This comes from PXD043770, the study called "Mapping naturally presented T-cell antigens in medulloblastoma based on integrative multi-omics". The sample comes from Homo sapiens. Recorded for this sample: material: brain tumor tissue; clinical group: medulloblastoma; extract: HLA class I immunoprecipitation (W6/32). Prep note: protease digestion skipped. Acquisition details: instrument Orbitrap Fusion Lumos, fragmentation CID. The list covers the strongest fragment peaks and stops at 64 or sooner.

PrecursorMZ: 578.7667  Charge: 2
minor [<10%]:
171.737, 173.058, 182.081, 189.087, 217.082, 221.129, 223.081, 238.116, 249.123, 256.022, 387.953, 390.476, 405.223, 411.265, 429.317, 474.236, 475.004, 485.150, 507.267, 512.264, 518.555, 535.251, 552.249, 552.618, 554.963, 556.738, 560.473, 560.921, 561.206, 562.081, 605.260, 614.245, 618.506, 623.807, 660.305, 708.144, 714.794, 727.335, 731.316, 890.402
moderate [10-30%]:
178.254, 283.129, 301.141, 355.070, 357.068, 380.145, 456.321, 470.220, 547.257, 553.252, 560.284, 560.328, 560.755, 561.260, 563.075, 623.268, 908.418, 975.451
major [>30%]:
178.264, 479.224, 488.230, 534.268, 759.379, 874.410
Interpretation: FTREPQDTY
How sure: 99%
Modified residues: none
Molecular formula: C51H73N13O18
Calculated mass: 1155.5197 Da
Share of listed intensity explained: 49%
Bond coverage: 6 of 8
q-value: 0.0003
Species: Homo sapiens
Fragment assignments: 182.081 [y1] | 283.129 [y2] | 623.268 [y5] | 908.418 [y7] | 249.123 [b2] | 405.223 [b3] | 534.268 [b4] | 759.379 [b6] | 874.410 [b7] | 975.451 [b8] | 488.230 [b8++] | 380.145 [y3-H2O] | 605.260 [y5-H2O] | 890.402 [y7-H2O] | 479.224 [b8-H2O++] | 221.129 [a2] | 189.087 [internal DT-CO] | 217.082 [internal DT]